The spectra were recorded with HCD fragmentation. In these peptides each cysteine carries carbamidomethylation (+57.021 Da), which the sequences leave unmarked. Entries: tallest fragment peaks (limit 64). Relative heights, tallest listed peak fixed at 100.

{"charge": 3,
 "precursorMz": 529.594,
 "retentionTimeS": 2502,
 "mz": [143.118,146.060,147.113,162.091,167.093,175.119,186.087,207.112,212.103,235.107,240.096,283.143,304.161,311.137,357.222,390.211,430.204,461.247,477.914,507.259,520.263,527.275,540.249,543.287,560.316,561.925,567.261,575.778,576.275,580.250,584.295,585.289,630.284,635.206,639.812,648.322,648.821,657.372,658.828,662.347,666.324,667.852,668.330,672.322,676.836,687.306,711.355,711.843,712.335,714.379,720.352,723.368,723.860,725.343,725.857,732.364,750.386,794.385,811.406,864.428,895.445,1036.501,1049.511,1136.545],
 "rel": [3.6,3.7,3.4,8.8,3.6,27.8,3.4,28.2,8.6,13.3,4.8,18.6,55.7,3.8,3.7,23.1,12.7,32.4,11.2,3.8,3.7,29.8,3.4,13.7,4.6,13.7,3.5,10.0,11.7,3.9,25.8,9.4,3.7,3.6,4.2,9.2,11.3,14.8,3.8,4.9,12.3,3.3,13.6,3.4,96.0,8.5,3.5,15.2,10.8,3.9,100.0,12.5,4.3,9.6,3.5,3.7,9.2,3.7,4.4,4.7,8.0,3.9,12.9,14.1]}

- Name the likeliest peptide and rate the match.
  1. FSGQNPLRGPNDER (prob. 99%)

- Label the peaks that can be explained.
  y1 = 175.119, y2 = 304.161, y5 = 630.284, y6 = 687.306, y9 2+ = 527.275, y10 2+ = 584.295, y11 2+ = 648.322, y12 2+ = 676.836, y13 2+ = 720.352, b2 = 235.107, y10-NH3 2+ = 575.778, y11-NH3 2+ = 639.812, y13-NH3 2+ = 711.843, a2 = 207.112, internal GQ = 186.087, internal NP = 212.103, y10-NH3 2+ isotope = 576.275, y11 2+ isotope = 648.821

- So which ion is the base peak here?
  m/z 720.352: y13 2+, the last 13 residues (SGQNPLRGPNDER), charge 2+.